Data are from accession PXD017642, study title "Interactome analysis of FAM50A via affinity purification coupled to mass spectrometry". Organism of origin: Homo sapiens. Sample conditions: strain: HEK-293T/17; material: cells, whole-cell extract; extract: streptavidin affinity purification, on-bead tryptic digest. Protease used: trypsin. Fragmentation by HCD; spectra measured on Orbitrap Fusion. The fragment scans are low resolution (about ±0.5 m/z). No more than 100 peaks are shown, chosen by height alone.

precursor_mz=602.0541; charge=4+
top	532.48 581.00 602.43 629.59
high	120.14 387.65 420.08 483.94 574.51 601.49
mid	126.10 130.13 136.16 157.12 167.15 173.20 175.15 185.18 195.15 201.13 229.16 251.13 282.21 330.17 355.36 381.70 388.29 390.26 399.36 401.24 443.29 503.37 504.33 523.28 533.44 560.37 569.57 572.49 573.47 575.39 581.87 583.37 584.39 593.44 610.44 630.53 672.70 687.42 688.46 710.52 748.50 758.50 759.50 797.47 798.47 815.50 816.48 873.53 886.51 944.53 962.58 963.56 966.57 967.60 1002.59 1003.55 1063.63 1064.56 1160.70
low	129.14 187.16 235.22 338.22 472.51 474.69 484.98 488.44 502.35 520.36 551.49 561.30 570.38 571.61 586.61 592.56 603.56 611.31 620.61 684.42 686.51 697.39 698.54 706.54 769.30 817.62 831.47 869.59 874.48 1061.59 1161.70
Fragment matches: 175.15 is y1 | 610.44 is y5 | 697.39 is y6 | 869.59 is y8 | 966.57 is y9 | 483.94 is y9^2+ | 1063.63 is y10 | 532.48 is y10^2+ | 1160.70 is y11 | 581.00 is y11^2+ | 387.65 is y11^3+ | 629.59 is y12^2+ | 420.08 is y12^3+ | 560.37 is y16^3+ | 443.29 is b4 | 815.50 is b8 | 962.58 is b9 | 1061.59 is b10 | 157.12 is y1-H2O | 797.47 is b8-H2O | 944.53 is b9-H2O | 120.14 is Imm-F | 611.31 is y5 isotope | 798.47 is b8-H2O isotope | 816.48 is b8 isotope | 963.56 is b9 isotope | 967.60 is y9 isotope | 1064.56 is y10 isotope | 1161.70 is y11 isotope
Proposed peptide: IPMTPTSSFVSPPPPTASPHSNR (confidence 99%)
Modifications: none; Monoisotopic mass: 2404.1845 Da; Bond coverage: 13 of 22; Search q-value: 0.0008; From protein: Interferon regulatory factor 2-binding protein 2 (IRF2BP2, Q7Z5L9); Position in protein: 389-411; Protein's organism: Homo sapiens; Order taken from the database: I1-T4, P5-S7, T16-A17, P19-N22